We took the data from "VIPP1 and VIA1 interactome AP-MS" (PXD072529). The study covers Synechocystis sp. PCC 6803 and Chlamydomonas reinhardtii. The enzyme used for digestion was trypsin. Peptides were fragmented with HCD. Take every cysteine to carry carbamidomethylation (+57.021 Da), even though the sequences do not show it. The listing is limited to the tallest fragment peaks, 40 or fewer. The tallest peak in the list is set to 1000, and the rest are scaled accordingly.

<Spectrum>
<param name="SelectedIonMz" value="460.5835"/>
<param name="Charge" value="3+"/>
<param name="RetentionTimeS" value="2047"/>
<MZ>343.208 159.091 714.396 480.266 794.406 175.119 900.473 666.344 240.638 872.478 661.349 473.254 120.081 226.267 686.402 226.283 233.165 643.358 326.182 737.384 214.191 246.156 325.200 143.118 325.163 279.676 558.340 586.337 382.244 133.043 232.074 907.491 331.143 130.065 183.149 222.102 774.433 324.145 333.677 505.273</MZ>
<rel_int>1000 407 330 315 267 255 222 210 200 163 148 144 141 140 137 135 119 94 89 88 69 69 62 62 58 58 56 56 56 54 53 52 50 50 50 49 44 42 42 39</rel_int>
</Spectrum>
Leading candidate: K[Methyl]VACIGAWHPAR
P(correct): 0.90
Modified residues: methylation on K1
Chemical formula: C62H98N20O14S
Precursor error: -0.4 ppm
Share of listed intensity explained: 81%
Backbone bonds with an ion: 8 of 11
Order not shown by the fragments: K1-C4
Matched peaks:
- y3, 343.208
- Imm-W, 159.091
- b7, 714.396
- y4, 480.266
- y7, 794.406
- y1, 175.119
- b8, 900.473
- y5, 666.344
- y4(2+), 240.638
- a8, 872.478
- b4, 473.254
- a7, 686.402
- b6, 643.358
- y3-17, 326.182
- y6, 737.384
- a2, 214.191
- y2, 246.156
- y3-18, 325.200
- y5-17(2+), 325.163
- a5, 558.340
- b5, 586.337
- Imm-C(cam), 133.043
- int. AC, 232.074
- y8, 907.491
- int. VAC, 331.143
- int. WH, 324.145
- y5(2+), 333.677